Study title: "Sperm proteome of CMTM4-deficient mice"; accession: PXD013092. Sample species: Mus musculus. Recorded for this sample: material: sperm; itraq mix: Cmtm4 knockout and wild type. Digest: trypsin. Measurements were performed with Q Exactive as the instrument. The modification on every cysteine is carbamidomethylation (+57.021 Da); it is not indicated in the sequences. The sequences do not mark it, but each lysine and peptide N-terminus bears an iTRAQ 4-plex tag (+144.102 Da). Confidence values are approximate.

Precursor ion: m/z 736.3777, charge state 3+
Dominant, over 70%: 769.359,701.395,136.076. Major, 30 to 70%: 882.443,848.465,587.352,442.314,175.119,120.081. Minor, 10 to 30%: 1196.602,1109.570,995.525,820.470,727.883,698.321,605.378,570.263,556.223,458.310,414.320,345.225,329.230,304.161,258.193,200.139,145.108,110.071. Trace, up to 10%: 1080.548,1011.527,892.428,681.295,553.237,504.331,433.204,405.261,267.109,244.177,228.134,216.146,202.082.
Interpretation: VTLENFYSNLIAQHEER (confidence 0.99)
PTMs: only the fixed ones; Formula: C95[13C]3H151N26[15N]O31; Theoretical neutral mass: 2206.1140 Da; Backbone bonds with an ion: 16 of 16; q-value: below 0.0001; Source protein: Serine/threonine-protein kinase 38 (Stk38, Q91VJ4); Protein positions: 25-41; Residues the ladder does not order: none
Assignments:
701.395	b_5
769.359	y_6
136.076	imm(Y)
848.465	b_6
882.443	y_7
120.081	imm(F)
587.352	b_4
175.119	y_1
458.310	b_3
1196.602	y_10
570.263	y_4
145.108	intact tag
304.161	y_2
698.321	y_5
820.470	a_6
345.225	b_2
995.525	y_8
200.139	int. NL-CO
110.071	imm(H)
1109.570	y_9
433.204	y_3
202.082	int. SN
1011.527	b_7
244.177	b_1
1080.548	b_8-H2O
267.109	int. HE
681.295	y_5-NH3
228.134	int. NL
553.237	y_4-NH3